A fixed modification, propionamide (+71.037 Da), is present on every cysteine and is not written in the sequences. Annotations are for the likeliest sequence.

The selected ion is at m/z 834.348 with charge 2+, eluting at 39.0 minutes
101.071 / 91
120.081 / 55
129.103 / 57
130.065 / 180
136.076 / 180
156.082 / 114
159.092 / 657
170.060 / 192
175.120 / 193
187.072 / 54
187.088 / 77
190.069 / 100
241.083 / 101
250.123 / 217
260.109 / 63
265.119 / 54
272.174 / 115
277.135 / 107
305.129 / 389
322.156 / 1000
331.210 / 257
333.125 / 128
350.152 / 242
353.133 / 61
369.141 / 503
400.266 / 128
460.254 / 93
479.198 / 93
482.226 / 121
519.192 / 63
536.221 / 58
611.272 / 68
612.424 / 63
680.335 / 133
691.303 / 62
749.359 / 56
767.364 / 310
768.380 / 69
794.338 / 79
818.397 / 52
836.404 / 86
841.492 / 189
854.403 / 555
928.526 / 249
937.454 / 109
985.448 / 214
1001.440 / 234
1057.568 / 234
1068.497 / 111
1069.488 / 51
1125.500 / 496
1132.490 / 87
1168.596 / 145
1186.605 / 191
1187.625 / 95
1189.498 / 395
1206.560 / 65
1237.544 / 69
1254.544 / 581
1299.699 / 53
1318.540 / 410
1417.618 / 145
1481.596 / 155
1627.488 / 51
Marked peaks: 175.12 is y1 +R, 331.21 is y3 +GV, 460.25 is y4 +E, 680.34 is y6 +GY, 767.36 is y7 +S, 854.40 is y8 +S, 1001.44 is y9 +M(+15.99), 1132.49 is y10 +M, 1189.50 is y11 +G, 1318.54 is y12 +E, 1481.60 is y13 +Y, 350.15 is b2 +WY, 479.20 is b3 +E, 536.22 is b4 +G, 749.36 is y7-H2O, 836.40 is y8-H2O, 1125.50 is y11-CH4SO, 1254.54 is y12-CH4SO, 1417.62 is y13-CH4SO, 322.16 is a2, 187.07 is internal EG, 136.08 is imm(Y), 159.09 is imm(W)
Candidate: WYEGMM(+15.99)SSGYEGVR - 70%; or WYEGM(+15.99)MSSGYEGVR - 25%
Source protein: Magnesium-chelatase subunit ChlH, chloroplastic (CHLH, Q9FNB0)
Protein positions: 1277-1290
Species: Arabidopsis thaliana
Neutral mass: 1666.681 Da

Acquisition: The sample analysed here came from Arabidopsis thaliana. Anti-Myc immunoprecipitation, 1D SDS-PAGE, 30 gel bands per lane, in-gel trypsin digestion, nanoLC (C18, 1-80% ACN gradient) on Orbitrap Elite, data-dependent HCD. Digestion: trypsin. Spectra from LTQ Orbitrap Elite, fragmentation method HCD.